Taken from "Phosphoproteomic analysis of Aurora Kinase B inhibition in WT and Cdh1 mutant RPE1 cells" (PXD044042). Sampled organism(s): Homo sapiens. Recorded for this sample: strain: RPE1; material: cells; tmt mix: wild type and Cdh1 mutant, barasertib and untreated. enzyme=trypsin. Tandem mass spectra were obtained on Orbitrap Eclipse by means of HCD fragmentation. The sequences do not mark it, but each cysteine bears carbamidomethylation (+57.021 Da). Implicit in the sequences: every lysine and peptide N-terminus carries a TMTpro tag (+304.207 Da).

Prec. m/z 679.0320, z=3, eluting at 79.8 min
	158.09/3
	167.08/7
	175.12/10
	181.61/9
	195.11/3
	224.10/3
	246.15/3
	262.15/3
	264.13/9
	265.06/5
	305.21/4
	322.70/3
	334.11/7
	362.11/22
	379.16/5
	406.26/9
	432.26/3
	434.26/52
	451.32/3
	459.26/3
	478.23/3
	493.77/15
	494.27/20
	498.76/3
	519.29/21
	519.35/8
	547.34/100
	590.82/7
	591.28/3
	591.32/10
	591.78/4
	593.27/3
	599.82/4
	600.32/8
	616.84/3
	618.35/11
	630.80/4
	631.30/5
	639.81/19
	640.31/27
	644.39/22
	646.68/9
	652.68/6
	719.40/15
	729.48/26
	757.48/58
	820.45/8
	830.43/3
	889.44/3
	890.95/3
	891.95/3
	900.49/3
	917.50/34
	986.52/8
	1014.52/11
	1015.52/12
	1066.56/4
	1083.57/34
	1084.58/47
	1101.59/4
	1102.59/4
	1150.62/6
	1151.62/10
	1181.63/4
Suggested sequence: ELPLPPS[Phospho]PTTVSSVAR
Match probability: 0.99
PTMs: phosphorylation on S7
Chemical formula: C81[13C]7H149N20[15N]2O30P
Explained intensity: 70%
Backbone bonds with an ion: 13 of 15
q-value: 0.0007
Protein match: Eukaryotic translation initiation factor 4 gamma 3 (EIF4G3, O43432)
Position in protein: 261-276
Assignments: y1-NH3 158.09, y1 175.12, int. PP 195.11, y2 246.15, int. PS[Phospho] 265.06, intact tag 305.21, int. PPS[Phospho] 362.11, a1 406.26, y4 432.26, b1 434.26, y9++ 459.26, y10-H3PO4++ 493.77, y5 519.29, a2 519.35, b2 547.34, y12-H3PO4++ 590.82, y11++ 591.28, y11++ isotope 591.78, y6 618.35, y12-H2O++ 630.80, y12-H2O++ isotope 631.30, y12++ 639.81, y12++ isotope 640.31, b3 644.39, y7 719.40, a4 729.48, b4 757.48, y8 820.45, y9 917.50, y10-H3PO4 986.52, y11-H3PO4 1083.57